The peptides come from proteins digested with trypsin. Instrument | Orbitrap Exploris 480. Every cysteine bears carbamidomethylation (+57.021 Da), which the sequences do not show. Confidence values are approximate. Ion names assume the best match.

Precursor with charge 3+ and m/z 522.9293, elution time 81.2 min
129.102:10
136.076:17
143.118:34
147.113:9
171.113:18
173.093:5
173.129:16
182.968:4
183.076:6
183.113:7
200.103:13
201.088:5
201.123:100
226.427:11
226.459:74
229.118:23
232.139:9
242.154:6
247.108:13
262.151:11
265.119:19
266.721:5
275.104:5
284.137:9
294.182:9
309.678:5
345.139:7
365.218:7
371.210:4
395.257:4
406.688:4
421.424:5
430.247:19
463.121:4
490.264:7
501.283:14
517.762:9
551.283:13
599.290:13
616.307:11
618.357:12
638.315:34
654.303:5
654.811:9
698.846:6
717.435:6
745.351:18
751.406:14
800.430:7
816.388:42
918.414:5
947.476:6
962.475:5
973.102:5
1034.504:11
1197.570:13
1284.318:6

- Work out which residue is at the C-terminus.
  The residue is arginine (R).

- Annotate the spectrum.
  y2 = 262.151, y4 = 490.264, y5 = 618.357, y5^2 = 309.678, y6 = 717.435, y8 = 947.476, y9 = 1034.504, y9^2 = 517.762, y10 = 1197.570, y10^2 = 599.290, y12^2 = 698.846, b2 = 171.113, b3 = 242.154, y11-H2O^2 = 654.303, y11-NH3^2 = 654.811, a2 = 143.118, Imm-Y = 136.076

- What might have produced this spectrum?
  AVAQYSDDVKVESR (confident)

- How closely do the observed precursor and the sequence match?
  m/z calculated: 522.9301. Resulting error: -1.6 ppm.